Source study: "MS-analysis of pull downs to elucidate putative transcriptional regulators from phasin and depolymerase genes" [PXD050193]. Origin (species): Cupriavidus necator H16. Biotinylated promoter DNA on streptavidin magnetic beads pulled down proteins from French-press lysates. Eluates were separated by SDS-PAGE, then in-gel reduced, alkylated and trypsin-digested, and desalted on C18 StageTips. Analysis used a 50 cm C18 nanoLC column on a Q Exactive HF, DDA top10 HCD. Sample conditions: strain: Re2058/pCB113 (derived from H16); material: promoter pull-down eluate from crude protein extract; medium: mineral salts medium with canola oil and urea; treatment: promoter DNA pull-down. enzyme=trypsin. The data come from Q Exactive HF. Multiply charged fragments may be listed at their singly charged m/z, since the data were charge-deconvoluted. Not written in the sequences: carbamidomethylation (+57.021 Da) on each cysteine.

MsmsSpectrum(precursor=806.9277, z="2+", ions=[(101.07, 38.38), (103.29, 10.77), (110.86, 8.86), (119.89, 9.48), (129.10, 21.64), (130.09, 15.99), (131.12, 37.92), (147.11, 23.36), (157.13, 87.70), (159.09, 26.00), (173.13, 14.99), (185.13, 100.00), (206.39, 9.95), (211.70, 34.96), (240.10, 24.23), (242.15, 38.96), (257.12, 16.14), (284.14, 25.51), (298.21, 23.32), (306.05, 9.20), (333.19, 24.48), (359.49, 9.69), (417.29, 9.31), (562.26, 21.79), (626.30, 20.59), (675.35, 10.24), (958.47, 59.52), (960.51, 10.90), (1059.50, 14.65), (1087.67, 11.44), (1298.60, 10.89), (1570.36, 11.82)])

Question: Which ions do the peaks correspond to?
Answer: 147.11 [y1], 333.19 [y2], 562.26 [y4], 675.35 [y5], 958.47 [y7], 185.13 [b2], 298.21 [b3], 129.10 [y1-H2O], 130.09 [y1-NH3], 157.13 [a2], 242.15 [int(LQ)], 257.12 [int(QQ)], 284.14 [int(PW)], 626.30 [int(PWLND)], 101.07 [imm(Q)], 159.09 [imm(W)]

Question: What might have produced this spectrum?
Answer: ALLQQTPWLNDWK [confident, 99%]

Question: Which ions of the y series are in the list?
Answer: y1, y2, y4, y5 and y7.